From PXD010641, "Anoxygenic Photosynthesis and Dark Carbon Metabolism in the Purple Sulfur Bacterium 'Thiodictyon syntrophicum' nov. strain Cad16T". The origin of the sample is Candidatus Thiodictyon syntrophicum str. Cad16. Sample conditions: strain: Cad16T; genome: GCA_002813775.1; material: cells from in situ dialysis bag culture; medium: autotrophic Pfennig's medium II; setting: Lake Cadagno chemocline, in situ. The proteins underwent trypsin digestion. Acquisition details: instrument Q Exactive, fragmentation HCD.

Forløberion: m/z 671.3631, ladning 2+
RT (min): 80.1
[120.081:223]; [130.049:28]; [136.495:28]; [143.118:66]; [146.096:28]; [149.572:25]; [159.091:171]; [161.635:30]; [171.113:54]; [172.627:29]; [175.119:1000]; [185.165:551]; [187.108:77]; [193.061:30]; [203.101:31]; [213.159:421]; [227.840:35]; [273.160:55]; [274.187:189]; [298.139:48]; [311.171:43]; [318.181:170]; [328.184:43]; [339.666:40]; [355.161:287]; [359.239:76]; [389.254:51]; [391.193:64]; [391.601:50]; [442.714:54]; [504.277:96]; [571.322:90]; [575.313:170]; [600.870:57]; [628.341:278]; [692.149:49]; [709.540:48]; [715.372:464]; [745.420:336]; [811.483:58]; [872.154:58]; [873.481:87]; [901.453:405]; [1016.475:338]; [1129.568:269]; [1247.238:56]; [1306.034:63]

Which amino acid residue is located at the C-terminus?
Arginine, symbol R.

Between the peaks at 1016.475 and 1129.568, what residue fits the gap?
The gap amounts to 113.093; the matching residue is leucine or isoleucine (L/I) at residue mass 113.084.

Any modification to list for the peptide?
No modification to report.

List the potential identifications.
- LVLDWSGPDLAR, 0.99

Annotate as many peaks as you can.
159.091	Imm-W
175.119	y(1)
185.165	a(2)
213.159	b(2)
328.184	int VLD
359.239	y(3)
442.714	y(8)-NH3++
571.322	y(5)
628.341	y(6)
715.372	y(7)
901.453	y(8)
1016.475	y(9)
1129.568	y(10)

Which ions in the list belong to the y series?
y1, y3, y5, y6, y7, y8, y9 and y10.

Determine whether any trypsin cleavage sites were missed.
No site was missed.